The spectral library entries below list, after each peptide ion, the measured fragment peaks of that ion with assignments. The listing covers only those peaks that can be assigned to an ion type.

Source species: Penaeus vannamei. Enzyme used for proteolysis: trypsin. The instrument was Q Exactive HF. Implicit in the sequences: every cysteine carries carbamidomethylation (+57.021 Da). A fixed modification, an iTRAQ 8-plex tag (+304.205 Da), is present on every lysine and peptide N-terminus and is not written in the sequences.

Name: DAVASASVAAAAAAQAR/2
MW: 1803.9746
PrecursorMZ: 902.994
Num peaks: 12
175.119 39 y1
420.236 100 b1
491.273 38 b2
562.348 13 a3
590.341 37 b3
661.376 17 b4
748.420 11 b5
800.440 13 y9
986.538 13 y11
1144.607 18 y13
1215.639 32 y14
1385.751 23 y16
Confidence: 99%

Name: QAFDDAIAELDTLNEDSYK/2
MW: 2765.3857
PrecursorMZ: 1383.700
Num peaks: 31
136.076 4 immonium Y
201.086 4 int(AE)
305.212 17 intact tag
405.274 14 a1
433.270 100 b1
449.167 3 int(AFDD)
451.316 49 y1
476.313 10 a2
504.307 39 b2
614.380 13 y2
623.382 9 a3
651.375 19 b3
701.411 41 y3
766.403 34 b4
816.439 10 y4
864.409 3 b5-NH3
881.429 58 b5
924.477 4 a6
952.466 44 b6
1059.530 11 y6
1065.551 35 b7
1136.586 15 b8
1172.608 5 y7
1265.631 18 b9
1273.656 10 y8
1378.702 4 b10
1388.680 5 y9
1493.741 10 b11
1501.758 4 y10
1630.795 3 y11
1701.832 6 y12
Confidence: 99%

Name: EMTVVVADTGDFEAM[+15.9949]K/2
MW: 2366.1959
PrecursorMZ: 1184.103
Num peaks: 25
305.211 34 intact tag
406.264 8 a1
434.254 100 b1
451.316 66 y1
534.353 16 y2-CH4SO
565.294 49 b2
605.392 22 y3-CH4SO
648.332 32 b3-H2O
666.343 60 b3
669.388 10 y3
737.410 12 a4
747.400 28 b4-H2O
765.414 75 b4
864.480 94 b5
881.499 15 y5-CH4SO
945.496 11 y5
963.543 43 b6
1034.573 18 b7
1053.545 10 y7-CH4SO
1149.609 21 b8
1152.104 30 parent-CH4SO 2+
1154.590 8 y8-CH4SO
1340.654 17 y10-CH4SO
1404.650 10 y10
1422.712 12 b11
Confidence: 99%

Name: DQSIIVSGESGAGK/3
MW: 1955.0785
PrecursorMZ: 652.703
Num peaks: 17
102.055 19 immonium E
274.104 24 int(SGE)
420.236 28 b1
451.314 100 y1
508.339 88 y2
548.295 12 b2
579.377 27 y3
617.316 25 b3-H2O
635.323 47 b3
636.408 41 y4
723.431 29 y5
730.405 19 b4-H2O
748.413 99 b4
861.494 84 b5
909.490 13 y7
960.562 32 b6
996.539 16 y8
Confidence: 99%